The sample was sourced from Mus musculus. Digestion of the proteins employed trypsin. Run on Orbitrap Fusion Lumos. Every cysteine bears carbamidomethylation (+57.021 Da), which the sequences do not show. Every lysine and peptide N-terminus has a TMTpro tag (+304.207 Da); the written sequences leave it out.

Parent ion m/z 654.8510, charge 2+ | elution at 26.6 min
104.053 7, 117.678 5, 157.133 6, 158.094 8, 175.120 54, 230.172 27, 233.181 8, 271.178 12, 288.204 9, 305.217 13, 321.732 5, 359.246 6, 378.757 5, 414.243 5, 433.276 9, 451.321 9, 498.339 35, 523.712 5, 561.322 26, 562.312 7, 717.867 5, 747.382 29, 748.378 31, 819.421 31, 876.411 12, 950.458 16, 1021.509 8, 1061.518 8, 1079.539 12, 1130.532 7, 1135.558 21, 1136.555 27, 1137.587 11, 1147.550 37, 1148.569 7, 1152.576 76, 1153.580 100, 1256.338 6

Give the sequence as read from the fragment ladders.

The precursor at m/z 654.8510 with charge 2+ has a neutral mass of 1307.687 Da.

The y-ion series, read from the C-terminus, with a start of 19.018 (water plus a proton):
y1 175.120: +156.102 = R
y2 288.204: +113.084 = L/I
y3 359.246: +71.042 = A
y5 561.322: +202.076 = maybe A + M, or D + S, or T + T; order not shown
y? 747.382: +186.060 = maybe W, or A + D, or E + G; order not shown
y? 876.411: +129.029 = E
Subtract the last y ion from the whole peptide (MH+): 432.28 = Q with the terminal +304.21

Reading from the N-terminal end, the b series starts at a proton (1.007):
b1 433.276: +432.269 = Q with the terminal +304.21
b2 562.312: +129.036 = E
b? 748.378: +186.066 = maybe W, or A + D, or E + G; order not shown
b? 819.421: +71.043 = A
b? 950.458: +131.037 = M
b? 1021.509: +71.051 = A
Last b ion to MH+ minus water: 269.18 = maybe L/I + R; order not shown

What the steps support is QE[gap 186.066]AMALR; they leave the rest open. L is written for L/I.

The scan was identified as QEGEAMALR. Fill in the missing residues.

186.066 Da is GE, whose residues add up to 186.064.
Its calculated mass is 1307.683 Da, and the precursor gives 1307.687.

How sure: firm, 99%
Peak annotations:
104.053,imm. M
158.094,y(1)-NH3
175.120,y(1)
271.178,y(2)-NH3
288.204,y(2)
305.217,whole tag
359.246,y(3)
433.276,b(1)
561.322,y(5)
562.312,b(2)
747.382,y(7)
748.378,b(4)
819.421,b(5)
876.411,y(8)
950.458,b(6)
1021.509,b(7)